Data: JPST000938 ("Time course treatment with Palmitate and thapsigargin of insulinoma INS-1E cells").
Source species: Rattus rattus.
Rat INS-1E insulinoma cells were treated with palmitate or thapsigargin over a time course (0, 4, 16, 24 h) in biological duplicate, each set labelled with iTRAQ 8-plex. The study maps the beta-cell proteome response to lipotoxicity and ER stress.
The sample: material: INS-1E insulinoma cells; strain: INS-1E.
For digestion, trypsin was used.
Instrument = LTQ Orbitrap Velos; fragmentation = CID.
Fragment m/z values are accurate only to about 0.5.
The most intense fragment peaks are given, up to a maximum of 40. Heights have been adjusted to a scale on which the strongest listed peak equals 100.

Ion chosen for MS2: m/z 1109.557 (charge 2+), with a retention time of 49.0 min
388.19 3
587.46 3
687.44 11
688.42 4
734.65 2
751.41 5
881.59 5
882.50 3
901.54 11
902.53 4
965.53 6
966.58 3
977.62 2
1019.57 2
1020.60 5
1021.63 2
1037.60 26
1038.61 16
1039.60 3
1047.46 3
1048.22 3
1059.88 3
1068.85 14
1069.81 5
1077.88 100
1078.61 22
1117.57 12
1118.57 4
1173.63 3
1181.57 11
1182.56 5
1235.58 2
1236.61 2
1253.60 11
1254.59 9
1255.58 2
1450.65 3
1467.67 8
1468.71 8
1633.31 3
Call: (+304.21)-M(+15.99)IADVDTDSPREVFFR - 60%
Measured neutral mass: 2217.099 Da
Assignments: 734.65 y12^2, 751.41 b4, 965.53 b6, 966.58 b6 isotope, 1019.57 y8-H2O, 1020.60 y8-NH3, 1021.63 y8-NH3 isotope, 1037.60 y8, 1038.61 y8 isotope, 1181.57 b8, 1182.56 b8 isotope, 1235.58 y10-H2O, 1253.60 y10, 1254.59 y10 isotope, 1450.65 y12-NH3, 1467.67 y12, 1468.71 y12 isotope